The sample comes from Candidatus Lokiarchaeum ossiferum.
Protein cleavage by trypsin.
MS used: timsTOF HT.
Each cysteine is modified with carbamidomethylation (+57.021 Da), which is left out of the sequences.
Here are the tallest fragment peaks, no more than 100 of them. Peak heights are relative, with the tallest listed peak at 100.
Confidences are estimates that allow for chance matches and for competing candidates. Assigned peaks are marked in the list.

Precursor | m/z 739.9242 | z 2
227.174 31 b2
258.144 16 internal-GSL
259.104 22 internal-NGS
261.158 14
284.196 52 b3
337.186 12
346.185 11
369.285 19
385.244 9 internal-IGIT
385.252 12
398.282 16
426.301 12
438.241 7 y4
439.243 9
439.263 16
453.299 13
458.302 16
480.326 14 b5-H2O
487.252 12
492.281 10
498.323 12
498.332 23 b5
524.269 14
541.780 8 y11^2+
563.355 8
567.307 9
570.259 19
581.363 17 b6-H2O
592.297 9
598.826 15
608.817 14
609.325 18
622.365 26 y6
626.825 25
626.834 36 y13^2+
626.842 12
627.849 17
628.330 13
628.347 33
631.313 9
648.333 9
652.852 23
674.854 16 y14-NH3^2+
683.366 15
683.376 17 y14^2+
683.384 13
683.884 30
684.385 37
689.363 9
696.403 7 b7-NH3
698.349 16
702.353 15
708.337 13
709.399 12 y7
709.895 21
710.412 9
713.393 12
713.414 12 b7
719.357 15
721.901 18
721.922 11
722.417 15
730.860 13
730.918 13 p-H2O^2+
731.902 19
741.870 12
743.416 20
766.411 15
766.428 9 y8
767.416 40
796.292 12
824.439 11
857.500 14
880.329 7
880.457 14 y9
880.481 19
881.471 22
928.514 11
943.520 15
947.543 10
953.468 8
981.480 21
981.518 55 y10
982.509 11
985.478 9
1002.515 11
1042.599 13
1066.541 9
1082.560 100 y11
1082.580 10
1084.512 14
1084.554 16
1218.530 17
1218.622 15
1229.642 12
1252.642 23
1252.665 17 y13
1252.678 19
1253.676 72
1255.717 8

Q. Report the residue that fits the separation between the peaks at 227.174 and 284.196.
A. It works out to 57.022, which fits glycine (G) (residue mass 57.021).

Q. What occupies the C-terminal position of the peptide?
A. Lysine (K)

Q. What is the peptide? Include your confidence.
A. IIGITTNGSLAGPHK
ID confidence: confident

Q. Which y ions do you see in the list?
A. y4, y6, y7, y8, y9, y10, y11, y13 and y14.

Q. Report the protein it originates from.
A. Tetrahedral aminopeptidase (NEF87_002436, A0ABY6HRL5), residues 112 to 126.

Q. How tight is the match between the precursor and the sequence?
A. With a calculated m/z of 739.9199, the error comes to +5.8 ppm.

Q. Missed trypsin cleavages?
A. There are none.